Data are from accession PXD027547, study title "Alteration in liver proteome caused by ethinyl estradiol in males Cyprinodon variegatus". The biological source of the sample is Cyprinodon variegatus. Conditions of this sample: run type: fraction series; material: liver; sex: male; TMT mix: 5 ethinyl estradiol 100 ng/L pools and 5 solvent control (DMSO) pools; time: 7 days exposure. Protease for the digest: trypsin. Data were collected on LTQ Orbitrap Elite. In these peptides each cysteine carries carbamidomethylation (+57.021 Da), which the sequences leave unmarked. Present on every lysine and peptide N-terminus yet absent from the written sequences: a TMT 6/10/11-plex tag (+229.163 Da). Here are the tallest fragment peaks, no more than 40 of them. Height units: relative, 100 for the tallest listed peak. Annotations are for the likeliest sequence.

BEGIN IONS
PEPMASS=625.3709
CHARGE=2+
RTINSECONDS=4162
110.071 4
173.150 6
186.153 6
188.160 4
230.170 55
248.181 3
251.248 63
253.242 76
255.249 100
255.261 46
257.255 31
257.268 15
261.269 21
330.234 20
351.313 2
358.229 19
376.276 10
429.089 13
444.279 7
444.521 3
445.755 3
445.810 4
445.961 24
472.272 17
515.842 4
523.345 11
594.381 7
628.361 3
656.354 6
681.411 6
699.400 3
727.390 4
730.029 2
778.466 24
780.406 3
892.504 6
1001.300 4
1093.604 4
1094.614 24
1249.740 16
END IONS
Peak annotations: y1 at 376.276 | y2 at 523.345 | y3 at 594.381 | y4 at 681.411 | y5 at 778.466 | y6 at 892.504 | b1 at 358.229 | b2 at 472.272 | b4 at 656.354 | b5 at 727.390 | a1 at 330.234 | a2 at 444.279 | a4 at 628.361 | a5 at 699.400 | whole tag at 230.170
Matches: {"QNPSAFK": "high, 99%"}
Elemental formula: C51[13C]8H94N12[15N]2O15; Explained intensity: 29%; Bond coverage: 6 of 6; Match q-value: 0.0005; Protein: trypsin (A0A3Q2G8B8); Organism: Cyprinodon variegatus; Precursor neutral mass: 1248.727 Da; Residues whose order the peaks leave open: none